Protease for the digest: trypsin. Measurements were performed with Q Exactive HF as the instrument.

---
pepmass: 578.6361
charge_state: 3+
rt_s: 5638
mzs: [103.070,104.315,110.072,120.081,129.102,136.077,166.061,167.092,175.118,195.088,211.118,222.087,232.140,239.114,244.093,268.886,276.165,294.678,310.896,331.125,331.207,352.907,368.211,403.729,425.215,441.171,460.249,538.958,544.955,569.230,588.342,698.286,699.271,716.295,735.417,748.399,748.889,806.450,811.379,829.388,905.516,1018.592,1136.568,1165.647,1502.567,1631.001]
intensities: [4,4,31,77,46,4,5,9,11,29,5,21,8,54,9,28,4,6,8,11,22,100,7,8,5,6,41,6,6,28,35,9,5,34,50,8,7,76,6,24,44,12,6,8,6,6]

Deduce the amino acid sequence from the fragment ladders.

Neutral mass 1732.886 Da (precursor m/z 578.6361, 3+).

y ladder as read from the C-terminus, with water plus a proton (19.018) as the base:
y1 175.118: +156.100 = R
y2 232.140: +57.022 = G
y3 331.207: +99.067 = V
y4 460.249: +129.042 = E
y5 588.342: +128.093 = K
y6 735.417: +147.075 = F
y7 806.450: +71.033 = A
y8 905.516: +99.066 = V
y9 1018.592: +113.076 = L/I
From the final y ion to the full peptide (MH+): 715.30 = an unassigned stretch

b ladder (N-terminus first), start = proton (1.007):
b2 239.114: +238.107 = tentatively H + T, order unknown
b4 441.171: +202.057 = tentatively D + S, order unknown
b5 569.230: +128.059 = Q
b6 716.295: +147.065 = F
b7 829.388: +113.093 = L/I

So far the sequence reads <238.107><202.057>QFLVAFKEVGR, with masses in place of the unread parts. L stands for leucine or isoleucine, which have the same mass.

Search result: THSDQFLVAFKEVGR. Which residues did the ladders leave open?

TH accounts for the 238.107 gap (calc. 238.107).
SD accounts for the 202.057 gap (calc. 202.059).
Calculated mass 1732.890 Da; observed 1732.886 Da.

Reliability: near certain
What each peak is: 175.118 y1, 232.140 y2, 331.207 y3, 460.249 y4, 588.342 y5, 294.678 y5(2+), 735.417 y6, 368.211 y6(2+), 806.450 y7, 403.729 y7(2+), 905.516 y8, 1018.592 y9, 748.399 y13(2+), 544.955 y14(3+), 239.114 b2, 441.171 b4, 569.230 b5, 716.295 b6, 829.388 b7, 698.286 b6-H2O, 699.271 b6-NH3, 811.379 b7-H2O, 211.118 a2, 244.093 internal-DQ, 331.125 internal-SDQ, 110.072 imm(H), 120.081 imm(F)